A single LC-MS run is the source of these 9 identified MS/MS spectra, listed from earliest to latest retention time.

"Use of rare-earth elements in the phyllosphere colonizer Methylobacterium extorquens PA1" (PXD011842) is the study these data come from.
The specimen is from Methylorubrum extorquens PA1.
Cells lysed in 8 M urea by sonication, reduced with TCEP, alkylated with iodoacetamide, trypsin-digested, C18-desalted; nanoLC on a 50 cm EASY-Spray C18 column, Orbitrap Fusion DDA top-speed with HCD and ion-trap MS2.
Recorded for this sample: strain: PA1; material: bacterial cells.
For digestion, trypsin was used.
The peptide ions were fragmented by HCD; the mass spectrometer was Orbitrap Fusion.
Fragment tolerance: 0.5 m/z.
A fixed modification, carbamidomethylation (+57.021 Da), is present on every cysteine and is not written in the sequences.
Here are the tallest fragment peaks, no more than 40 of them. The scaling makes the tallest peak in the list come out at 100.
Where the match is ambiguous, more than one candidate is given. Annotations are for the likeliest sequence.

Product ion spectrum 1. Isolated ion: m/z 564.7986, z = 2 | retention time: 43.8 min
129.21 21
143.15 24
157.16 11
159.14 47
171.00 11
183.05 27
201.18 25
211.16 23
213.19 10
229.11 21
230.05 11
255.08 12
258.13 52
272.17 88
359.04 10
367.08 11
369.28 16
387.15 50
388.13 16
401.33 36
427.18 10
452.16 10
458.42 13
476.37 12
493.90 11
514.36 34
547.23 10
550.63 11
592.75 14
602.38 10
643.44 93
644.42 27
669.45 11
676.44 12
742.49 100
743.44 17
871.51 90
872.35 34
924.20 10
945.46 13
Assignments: y(2) +PR (272.17) | y(3) +E (401.33) | y(4) +I (514.36) | y(5) +E (643.44) | y(6) +V (742.49) | y(7) +E (871.51) | b(2) +TG (159.14) | b(3) +V (258.13) | b(4) +E (387.15) | y(1)-18 (157.16) | b(4)-18 (369.28) | b(4) isotope (388.13) | y(5) isotope (644.42) | y(6) isotope (743.44) | y(7) isotope (872.35)
Candidate: TGVEVEIEPR, probability 0.99
Source protein: Integration host factor subunit alpha (ihfA, A9W4E5)
Protein's organism: Methylorubrum extorquens

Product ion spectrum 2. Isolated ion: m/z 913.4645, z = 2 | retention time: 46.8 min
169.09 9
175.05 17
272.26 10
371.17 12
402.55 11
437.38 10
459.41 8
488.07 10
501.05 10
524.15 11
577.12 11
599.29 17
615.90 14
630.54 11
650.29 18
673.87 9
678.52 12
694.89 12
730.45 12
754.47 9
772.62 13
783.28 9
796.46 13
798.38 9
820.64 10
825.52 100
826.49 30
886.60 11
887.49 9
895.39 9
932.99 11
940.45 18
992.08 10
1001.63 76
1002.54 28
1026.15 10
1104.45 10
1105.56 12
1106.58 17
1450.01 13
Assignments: y(1) +R (175.05) | y(6) (599.29) | y(8) +PE (825.52) | y(9) +D (940.45) | y(14) (1450.01) | b(8) (886.60) | b(9) +D (1001.63) | b(12)^2 +PEQ (678.52) | b(7)-17 (754.47) | a(6) (630.54) | y(8) isotope (826.49) | b(9) isotope (1002.54)
Candidate: GRYPAILDDPEQGPAAR, probability 0.90

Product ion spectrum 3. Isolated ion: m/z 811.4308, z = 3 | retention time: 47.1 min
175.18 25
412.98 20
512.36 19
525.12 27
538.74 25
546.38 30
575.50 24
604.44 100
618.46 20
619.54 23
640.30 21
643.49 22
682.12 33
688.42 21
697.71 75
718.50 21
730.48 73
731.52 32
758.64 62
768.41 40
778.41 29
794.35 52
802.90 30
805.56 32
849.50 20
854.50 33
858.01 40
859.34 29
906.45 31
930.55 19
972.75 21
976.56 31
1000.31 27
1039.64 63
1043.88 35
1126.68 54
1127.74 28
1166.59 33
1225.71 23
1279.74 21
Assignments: y(1) +R (175.18) | y(7) (643.49) | y(11) (1039.64) | y(12) +S (1126.68) | y(13) +V (1225.71) | y(14)^2 +H (682.12) | y(18)^2 (858.01) | y(21)^2 +GKV (1000.31) | y(22)^2 +S (1043.88) | b(7) (619.54) | b(8) +V (718.50) | b(13)^2 (604.44) | b(15)^2 +VS (697.71) | y(5)-17 (512.36) | b(15)-18^2 (688.42) | precursor-18^3 (805.56) | y(12) isotope (1127.74)
Candidate: MSGASGKVPAAIHVSPEAVGGGPISR, probability 0.90
Source protein: Phosphogluconate dehydratase (edd, A0AAX3WNH0)
Protein's organism: Methylorubrum extorquens

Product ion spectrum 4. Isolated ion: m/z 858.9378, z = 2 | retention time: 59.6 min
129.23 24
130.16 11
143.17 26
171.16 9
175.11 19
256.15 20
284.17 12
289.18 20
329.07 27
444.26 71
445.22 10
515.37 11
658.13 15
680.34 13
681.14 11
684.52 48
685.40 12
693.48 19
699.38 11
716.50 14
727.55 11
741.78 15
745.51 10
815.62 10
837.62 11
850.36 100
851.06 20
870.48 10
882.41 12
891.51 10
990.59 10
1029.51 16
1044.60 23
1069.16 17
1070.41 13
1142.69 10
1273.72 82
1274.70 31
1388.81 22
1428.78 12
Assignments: y(1) +R (175.11) | y(3) +GG (289.18) | y(10) (990.59) | y(13) +AVI (1273.72) | y(14) +D (1388.81) | b(3) +RGD (329.07) | b(4) +D (444.26) | b(5) +A (515.37) | b(7) +VI (727.55) | b(10) +GLF (1044.60) | b(14) (1428.78) | a(1) (129.23) | a(7) (699.38) | precursor-18^2 (850.36) | b(4) isotope (445.22) | y(13) isotope (1274.70)
Candidate: RGDDAVIGLFPASEGGR, probability 0.90

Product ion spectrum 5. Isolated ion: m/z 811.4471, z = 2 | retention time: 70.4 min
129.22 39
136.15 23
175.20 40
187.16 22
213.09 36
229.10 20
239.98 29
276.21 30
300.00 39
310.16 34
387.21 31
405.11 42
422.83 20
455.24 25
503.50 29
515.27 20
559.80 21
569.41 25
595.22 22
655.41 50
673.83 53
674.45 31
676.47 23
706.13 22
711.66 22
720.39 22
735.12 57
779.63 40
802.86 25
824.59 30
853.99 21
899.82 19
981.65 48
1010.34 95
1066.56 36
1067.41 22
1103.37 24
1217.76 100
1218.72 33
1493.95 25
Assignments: y(2) +YK (310.16) | y(5) +DGL (595.22) | y(7) +AI (779.63) | y(11) (1217.76) | y(12)^2 +E (673.83) | y(13) +F (1493.95) | b(2) +KF (276.21) | b(3) +E (405.11) | y(1)-18 (129.22) | b(3)-18 (387.21) | Y immonium (136.15) | y(11) isotope (1218.72)
Candidate: KFEPELVAIDGLYK, probability 0.99
Source protein: Probable septum site-determining protein MinC (minC, A0A1S1P2R4)
Protein's organism: Methylorubrum extorquens

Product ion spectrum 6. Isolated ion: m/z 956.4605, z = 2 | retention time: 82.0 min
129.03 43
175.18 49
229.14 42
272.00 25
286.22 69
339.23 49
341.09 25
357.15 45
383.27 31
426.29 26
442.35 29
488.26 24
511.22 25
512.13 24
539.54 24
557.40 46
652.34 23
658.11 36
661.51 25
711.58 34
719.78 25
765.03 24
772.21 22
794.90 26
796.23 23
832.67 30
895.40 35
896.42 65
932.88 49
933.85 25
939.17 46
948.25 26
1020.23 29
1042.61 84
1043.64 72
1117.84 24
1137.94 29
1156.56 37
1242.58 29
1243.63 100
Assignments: y(1) +R (175.18) | y(8) (895.40) | y(9) +F (1042.61) | y(11) +SI (1242.58) | b(2) +LD (229.14) | b(3) +G (286.22) | b(5) +VG (442.35) | b(6) +D (557.40) | b(7)-18 (652.34)
Candidate: LDGVGDISIFGGNEYAER, probability 0.90

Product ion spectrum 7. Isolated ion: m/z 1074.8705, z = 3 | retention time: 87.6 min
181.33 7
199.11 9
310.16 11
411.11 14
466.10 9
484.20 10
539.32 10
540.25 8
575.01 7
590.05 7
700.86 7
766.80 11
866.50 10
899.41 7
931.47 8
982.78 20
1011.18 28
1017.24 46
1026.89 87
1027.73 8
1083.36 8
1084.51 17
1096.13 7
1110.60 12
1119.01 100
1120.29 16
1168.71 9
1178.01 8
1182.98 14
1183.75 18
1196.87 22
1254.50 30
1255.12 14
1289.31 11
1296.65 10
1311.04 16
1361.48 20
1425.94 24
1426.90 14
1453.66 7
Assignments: y(18)^2 (1026.89) | y(19)^2 +L (1083.36) | y(20)^2 +A (1119.01) | y(22)^2 +GV (1196.87) | y(23)^2 +D (1254.50) | y(24)^2 +L (1311.04) | y(25)^2 +T (1361.48) | y(26)^2 +E (1425.94) | y(28)^3 +PT (1017.24) | b(5)-18 (484.20) | y(7) or b(17)^2 (866.50)
Candidate: SSPTETLDGVALPSYRGDIINGLTFNEEAR, probability 0.90

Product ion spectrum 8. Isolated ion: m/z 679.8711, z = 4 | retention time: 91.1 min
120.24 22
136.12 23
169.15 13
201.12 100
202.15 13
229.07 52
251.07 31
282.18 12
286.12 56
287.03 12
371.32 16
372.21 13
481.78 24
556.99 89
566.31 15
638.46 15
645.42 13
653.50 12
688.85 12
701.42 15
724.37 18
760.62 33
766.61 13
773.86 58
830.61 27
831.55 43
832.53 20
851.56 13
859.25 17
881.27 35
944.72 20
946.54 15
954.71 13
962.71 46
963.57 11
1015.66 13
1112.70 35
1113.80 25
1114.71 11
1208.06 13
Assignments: y(6) (645.42) | y(7) +D (760.62) | y(8) +A (831.55) | y(9) +L (944.72) | y(10) +A (1015.66) | y(11) +P (1112.70) | y(11)^2 (556.99) | y(12)^2 +Y (638.46) | y(16)^2 (859.25) | y(21)^3 (773.86) | y(23)^3 +GL (830.61) | b(2) +DL (229.07) | b(3) +G (286.12) | b(15)^2 (851.56) | b(23)^2 (1208.06) | a(2) (201.12) | a(4) (371.32) | F immonium (120.24) | Y immonium (136.12) | y(8) isotope (832.53) | y(11) isotope (1113.80)
Candidate: DLGLFANLRPAICYPALADASALKR, probability 0.99
Source protein: 3-isopropylmalate dehydrogenase (leuB, A0AAX3WA53)
Protein's organism: Methylorubrum extorquens

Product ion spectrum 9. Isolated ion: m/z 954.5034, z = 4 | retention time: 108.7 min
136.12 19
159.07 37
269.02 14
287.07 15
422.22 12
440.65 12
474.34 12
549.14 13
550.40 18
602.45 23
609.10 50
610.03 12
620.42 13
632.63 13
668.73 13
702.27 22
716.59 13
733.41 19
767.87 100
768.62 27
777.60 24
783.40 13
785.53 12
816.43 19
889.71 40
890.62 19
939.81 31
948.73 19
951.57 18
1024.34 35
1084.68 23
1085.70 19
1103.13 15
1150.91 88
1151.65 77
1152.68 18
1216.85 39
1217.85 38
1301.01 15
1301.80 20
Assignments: y(5) (550.40) | y(8) +GAV (777.60) | y(9) +L (890.62) | y(10)^2 +G (474.34) | y(13) +PTA (1216.85) | y(13)^2 (609.10) | y(18)^2 (889.71) | y(21)^2 +GLV (1024.34) | y(24)^3 +PGV (767.87) | y(27)^2 +GGW (1301.01) | b(3) +GTQ (287.07) | b(6) +YVA (620.42) | b(7) +I (733.41) | a(13) (1301.80) | a(4) or y(3) (422.22) | y(24)^2 or b(22)^2 (1150.91) | Y immonium (136.12)
Candidate: GTQYVAIYYGVGGWPGVGLVFDLADPTAGLGAVGAFKK, probability 0.90